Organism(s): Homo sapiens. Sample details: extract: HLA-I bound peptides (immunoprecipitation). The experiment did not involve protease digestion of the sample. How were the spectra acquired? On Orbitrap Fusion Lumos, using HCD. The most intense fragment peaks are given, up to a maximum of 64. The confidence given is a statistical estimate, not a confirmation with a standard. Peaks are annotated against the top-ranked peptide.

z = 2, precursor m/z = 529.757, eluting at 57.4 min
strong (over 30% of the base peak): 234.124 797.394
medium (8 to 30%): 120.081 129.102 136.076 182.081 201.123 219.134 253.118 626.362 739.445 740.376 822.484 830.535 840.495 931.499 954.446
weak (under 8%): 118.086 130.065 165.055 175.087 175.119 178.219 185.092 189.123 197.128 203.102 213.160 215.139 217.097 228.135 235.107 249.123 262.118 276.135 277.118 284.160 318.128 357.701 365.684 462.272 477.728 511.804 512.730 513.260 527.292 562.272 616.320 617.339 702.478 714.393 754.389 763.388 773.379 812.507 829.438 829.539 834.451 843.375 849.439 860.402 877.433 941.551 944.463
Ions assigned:
y1 +Y 182.081
y2 +A 253.118
y6 740.376
y7 +G 797.394
y8 +F 944.463
b2 +NF 262.118
b5 +GSR 562.272
b8 +PFA 877.433
y2-H2O 235.107
b8-NH3 860.402
a2 234.124
a8 849.439
immonium F 120.081
immonium Y 136.076
Sequences that fit:
* NFGSRPFAY (prob. 99%)
Calculated monoisotopic mass: 1057.4981 Da
Cleavages seen: 6 of 8
Precursor neutral mass: 1057.499 Da
Residues whose order the peaks leave open: S4-R5, P6-F7